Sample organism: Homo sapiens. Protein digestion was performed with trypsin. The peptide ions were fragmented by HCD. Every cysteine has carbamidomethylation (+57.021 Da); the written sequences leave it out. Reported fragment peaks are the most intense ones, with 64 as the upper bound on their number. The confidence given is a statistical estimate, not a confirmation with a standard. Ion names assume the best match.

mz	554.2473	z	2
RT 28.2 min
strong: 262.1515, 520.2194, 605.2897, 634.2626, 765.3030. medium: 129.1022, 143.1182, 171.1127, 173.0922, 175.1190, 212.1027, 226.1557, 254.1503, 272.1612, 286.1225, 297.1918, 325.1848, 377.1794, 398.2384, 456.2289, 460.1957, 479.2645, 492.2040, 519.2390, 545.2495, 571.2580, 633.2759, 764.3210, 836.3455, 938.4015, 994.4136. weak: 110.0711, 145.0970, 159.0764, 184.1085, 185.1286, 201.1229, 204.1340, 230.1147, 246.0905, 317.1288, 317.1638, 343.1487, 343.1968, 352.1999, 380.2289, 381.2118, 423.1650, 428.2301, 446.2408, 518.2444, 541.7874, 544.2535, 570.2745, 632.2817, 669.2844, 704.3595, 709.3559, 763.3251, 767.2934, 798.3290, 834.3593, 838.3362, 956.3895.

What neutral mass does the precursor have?
Multiplying (m/z − 1.00728) by 2 gives a neutral mass of 1106.480 Da.

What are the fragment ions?
175.1190  y1 +R
262.1515  y2 +S
519.2390  y4 +PC
634.2626  y5 +N(+0.98)
765.3030  y6 +M
836.3455  y7 +A
994.4136  y9 +GT
171.1127  b2 +LG
272.1612  b3 +T
343.1968  b4 +A
460.1957  y8-H2O^2
254.1503  b3-H2O
325.1848  b4-H2O
456.2289  b5-H2O
571.2580  b6-H2O
669.2844  b7-NH3
143.1182  a2
545.2495  parent-H2O^2
145.0970  internal TA-CO
159.0764  internal GT
173.0922  internal TA
212.1027  internal GTA-H2O
230.1147  internal GTA

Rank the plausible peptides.
1. LGTAMN(+0.98)PCSR [0.99]

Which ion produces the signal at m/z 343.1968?
What appears at m/z 343.1968 is b4, namely the first 4 residues (LGTA), charge 1+.

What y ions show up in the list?
y1, y2, y4, y5, y6, y7 and y9.

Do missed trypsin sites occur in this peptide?
No.